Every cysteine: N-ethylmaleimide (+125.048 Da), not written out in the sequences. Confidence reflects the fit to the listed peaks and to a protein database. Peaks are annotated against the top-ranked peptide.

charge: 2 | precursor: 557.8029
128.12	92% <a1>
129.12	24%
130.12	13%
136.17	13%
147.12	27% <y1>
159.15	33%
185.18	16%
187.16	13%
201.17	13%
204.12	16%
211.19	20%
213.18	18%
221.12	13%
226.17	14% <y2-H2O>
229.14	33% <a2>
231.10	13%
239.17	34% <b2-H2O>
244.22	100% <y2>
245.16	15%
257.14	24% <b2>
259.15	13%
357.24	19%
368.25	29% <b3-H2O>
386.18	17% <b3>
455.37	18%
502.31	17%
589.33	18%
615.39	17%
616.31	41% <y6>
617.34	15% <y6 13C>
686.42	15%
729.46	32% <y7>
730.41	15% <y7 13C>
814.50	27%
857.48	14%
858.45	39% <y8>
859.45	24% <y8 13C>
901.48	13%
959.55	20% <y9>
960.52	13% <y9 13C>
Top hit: (+42.01)-LTELGTVDPK
Certainty: 0.85
Mods: acetylation on the N-terminus | Molecular formula: C49H83N11O18 | Monoisotopic mass: 1113.5918 Da | Precursor mass error: -0.5 ppm | Neutral mass: 1113.591 Da | Residues whose order the peaks leave open: G5-D8

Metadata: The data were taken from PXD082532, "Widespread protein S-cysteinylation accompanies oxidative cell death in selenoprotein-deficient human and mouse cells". Species listed for the study: Homo sapiens and Mus musculus. Conditions of this sample: extract: in-gel tryptic digest. Enzymatic digestion was performed using trypsin. Precursors were fragmented using HCD; instrument: Orbitrap Fusion Lumos. MS2 resolution: low (0.5 m/z tolerance).